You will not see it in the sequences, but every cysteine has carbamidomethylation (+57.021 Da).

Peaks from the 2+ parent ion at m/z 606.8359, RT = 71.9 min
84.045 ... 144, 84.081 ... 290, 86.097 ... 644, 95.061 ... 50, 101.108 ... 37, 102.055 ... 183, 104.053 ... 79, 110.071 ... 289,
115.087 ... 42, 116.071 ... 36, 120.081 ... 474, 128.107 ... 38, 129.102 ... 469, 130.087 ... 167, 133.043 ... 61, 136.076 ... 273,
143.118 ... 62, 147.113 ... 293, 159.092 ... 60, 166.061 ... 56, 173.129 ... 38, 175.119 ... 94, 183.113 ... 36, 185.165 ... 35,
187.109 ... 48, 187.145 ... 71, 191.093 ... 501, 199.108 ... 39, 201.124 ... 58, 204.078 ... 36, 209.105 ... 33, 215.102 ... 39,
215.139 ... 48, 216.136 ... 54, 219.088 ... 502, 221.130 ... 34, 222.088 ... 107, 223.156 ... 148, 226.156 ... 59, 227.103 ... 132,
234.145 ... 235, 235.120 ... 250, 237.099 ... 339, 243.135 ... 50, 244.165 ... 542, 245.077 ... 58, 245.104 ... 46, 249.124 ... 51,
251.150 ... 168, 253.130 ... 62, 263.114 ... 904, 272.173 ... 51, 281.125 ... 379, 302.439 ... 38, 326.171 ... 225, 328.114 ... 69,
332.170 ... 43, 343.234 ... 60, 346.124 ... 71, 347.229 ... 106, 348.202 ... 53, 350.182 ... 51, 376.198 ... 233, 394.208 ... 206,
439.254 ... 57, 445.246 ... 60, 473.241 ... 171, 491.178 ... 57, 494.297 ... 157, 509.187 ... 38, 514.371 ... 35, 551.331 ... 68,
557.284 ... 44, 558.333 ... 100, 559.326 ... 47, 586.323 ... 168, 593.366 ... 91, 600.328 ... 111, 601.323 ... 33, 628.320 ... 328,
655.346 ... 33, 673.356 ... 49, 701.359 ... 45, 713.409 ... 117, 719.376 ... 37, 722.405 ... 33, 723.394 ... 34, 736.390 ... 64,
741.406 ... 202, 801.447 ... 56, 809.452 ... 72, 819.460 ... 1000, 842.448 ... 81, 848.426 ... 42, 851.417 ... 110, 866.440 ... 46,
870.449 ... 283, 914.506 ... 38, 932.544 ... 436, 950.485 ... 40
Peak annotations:
147.113,y1+
234.145,y2+
347.229,y3+
494.297,y4+
593.366,y5+
722.405,y6+
819.460,y7+
932.544,y8+
281.125,b2+
394.208,b3+
719.376,b6+
866.440,b7+
129.102,y1-H2O+
130.087,y1-NH3+
216.136,y2-H2O+
801.447,y7-H2O+
263.114,b2-H2O+
376.198,b3-H2O+
701.359,b6-H2O+
848.426,b7-H2O+
116.071,a1+
253.130,a2+
173.129,int(LS-CO)
183.113,int(LS-H2O)
199.108,int(PE-CO)
201.124,int(LS)
223.156,int(HL-CO)
227.103,int(PE)
251.150,int(HL)
326.171,int(PEV)
348.202,int(HLP)
439.254,int(LPEV)
473.241,int(PEVF)
586.323,int(PEVFL)
673.356,int(PEVFLS)
84.045,Imm-E-H2O
84.081,Imm-K-NH3
86.097,Imm-L/I
101.108,Imm-K
102.055,Imm-E
110.071,Imm-H
120.081,Imm-F
Possible sequences: {"[+42.0106]-THLPEVFLSK": "likely"}
Observed mass: 1211.657 Da

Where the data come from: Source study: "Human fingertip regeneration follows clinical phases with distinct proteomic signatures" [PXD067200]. Source organism: Homo sapiens. The proteins underwent trypsin digestion. Analysis was carried out on Q Exactive HF.